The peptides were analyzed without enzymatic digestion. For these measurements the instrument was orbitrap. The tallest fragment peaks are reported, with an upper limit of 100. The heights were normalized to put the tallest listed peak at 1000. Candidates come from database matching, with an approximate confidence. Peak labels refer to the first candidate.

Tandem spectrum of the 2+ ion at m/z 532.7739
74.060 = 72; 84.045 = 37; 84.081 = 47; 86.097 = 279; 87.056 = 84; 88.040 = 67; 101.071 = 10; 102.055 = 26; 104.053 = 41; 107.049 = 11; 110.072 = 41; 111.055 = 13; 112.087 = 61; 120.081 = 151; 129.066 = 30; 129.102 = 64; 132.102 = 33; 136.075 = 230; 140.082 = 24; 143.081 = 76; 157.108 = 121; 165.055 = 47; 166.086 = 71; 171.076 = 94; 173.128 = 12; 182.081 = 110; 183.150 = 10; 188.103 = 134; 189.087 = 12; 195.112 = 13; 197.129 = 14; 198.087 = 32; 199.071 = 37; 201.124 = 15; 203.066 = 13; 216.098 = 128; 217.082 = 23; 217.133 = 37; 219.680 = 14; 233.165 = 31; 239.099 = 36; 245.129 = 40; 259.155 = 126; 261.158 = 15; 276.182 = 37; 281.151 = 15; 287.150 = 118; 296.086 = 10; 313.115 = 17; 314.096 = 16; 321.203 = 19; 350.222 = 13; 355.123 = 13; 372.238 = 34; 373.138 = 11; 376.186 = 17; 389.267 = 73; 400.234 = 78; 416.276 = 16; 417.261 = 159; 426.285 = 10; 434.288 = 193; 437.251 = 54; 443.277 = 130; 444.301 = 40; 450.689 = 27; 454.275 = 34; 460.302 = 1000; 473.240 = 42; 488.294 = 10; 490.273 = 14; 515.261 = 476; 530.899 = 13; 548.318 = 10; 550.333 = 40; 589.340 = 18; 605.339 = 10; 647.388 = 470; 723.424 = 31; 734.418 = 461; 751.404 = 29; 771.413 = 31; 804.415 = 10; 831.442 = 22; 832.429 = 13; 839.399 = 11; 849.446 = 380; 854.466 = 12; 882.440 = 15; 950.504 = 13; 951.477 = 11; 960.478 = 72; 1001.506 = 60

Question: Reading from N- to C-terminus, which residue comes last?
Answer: V, that is, valine.

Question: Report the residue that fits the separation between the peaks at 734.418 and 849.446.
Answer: The gap is 115.028, which matches aspartate (D), residue mass 115.027.

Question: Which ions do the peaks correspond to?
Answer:
  74.060 imm. T
  86.097 imm. L/I
  87.056 a1
  88.040 imm. D
  112.087 imm. R-NH3
  136.075 imm. Y
  188.103 a2
  198.087 b2-H2O
  199.071 b2-NH3
  216.098 b2
  281.151 y2
  313.115 b3-H2O
  314.096 b3-NH3
  437.251 y3
  454.275 internal SPLR
  550.333 y4
  647.388 y5
  734.418 y6
  831.442 y7-H2O
  849.446 y7

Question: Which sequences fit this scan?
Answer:
1. NTDSPLRYV, probability 0.99

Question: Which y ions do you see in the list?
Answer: y2, y3, y4, y5, y6 and y7.